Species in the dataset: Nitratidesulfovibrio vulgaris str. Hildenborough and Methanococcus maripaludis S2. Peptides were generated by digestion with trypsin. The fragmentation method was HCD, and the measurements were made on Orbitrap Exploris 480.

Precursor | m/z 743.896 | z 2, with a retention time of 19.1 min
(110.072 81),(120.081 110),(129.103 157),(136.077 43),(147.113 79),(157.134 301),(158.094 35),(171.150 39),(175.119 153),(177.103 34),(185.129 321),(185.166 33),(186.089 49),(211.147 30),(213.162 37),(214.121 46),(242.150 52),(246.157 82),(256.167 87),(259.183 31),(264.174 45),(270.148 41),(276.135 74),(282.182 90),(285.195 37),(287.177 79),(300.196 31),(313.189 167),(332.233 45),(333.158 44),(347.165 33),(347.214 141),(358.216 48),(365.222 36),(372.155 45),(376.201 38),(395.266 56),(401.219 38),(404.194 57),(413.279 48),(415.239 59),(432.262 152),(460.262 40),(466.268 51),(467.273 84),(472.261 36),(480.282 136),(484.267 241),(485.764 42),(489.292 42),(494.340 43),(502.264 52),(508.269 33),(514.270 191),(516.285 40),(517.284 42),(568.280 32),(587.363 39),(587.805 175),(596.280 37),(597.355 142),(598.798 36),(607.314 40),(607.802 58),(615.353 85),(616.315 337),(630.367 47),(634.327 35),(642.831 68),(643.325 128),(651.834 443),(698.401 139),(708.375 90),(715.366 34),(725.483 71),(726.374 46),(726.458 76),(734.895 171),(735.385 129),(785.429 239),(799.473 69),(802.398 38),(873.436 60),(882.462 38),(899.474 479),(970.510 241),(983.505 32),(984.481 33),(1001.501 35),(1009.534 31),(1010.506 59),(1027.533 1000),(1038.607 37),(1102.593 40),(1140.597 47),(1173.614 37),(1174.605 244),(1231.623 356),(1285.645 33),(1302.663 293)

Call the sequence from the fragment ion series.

The precursor appears at m/z 743.896 with charge 2+; its neutral mass is 1485.777 Da.

Reading the y ions from the C-terminus, with water plus a proton (19.018) as the start:
y1 175.119: +156.101 = R
y2 246.157: +71.038 = A
y4 484.267: +238.110 = a gap, perhaps H + T
y5 597.355: +113.088 = L/I
y6 698.401: +101.046 = T
y7 785.429: +87.028 = S
y8 899.474: +114.045 = N
y9 970.510: +71.036 = A
y10 1027.533: +57.023 = G
y11 1174.605: +147.072 = F
y12 1231.623: +57.018 = G
y13 1302.663: +71.040 = A
Subtract the last y ion from the whole peptide (MH+): 184.12 = a gap, perhaps A + L/I

The b series is read from the N-terminus and starts from a proton (1.007):
b2 185.129: +184.122 = a gap, perhaps A + L/I
b3 256.167: +71.038 = A
b4 313.189: +57.022 = G
b5 460.262: +147.073 = F
b6 517.284: +57.022 = G

Result: [184.122]AGFGANSTL[238.110]AR, incomplete where a mass is shown. L = Leu or Ile.

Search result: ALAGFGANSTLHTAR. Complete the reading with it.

Gap 184.122 -> AL (184.121)
Gap 238.110 -> HT (238.107)
Whole peptide: calculated 1485.769 Da, measured 1485.777.

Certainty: firm
Fragment ions:
110.072	imm. H
120.081	imm. F
157.134	a2
158.094	y1-NH3
175.119	y1
185.129	b2
186.089	int. AN
242.150	int. LAG
246.157	y2
256.167	b3
276.135	int. AGF
285.195	a4
313.189	b4
333.158	int. AGFG
432.262	a5
460.262	b5
484.267	y4
485.764	y9++
514.270	y10++
517.284	b6
587.805	y11++
597.355	y5
607.314	y12-H2O++
607.802	y12-NH3++
616.315	y12++
642.831	y13-H2O++
643.325	y13-NH3++
651.834	y13++
698.401	y6
708.375	y14++
734.895	precursor-H2O++
735.385	precursor-NH3++
785.429	y7
899.474	y8
970.510	y9
1010.506	y10-NH3
1027.533	y10
1174.605	y11
1231.623	y12
1285.645	y13-NH3
1302.663	y13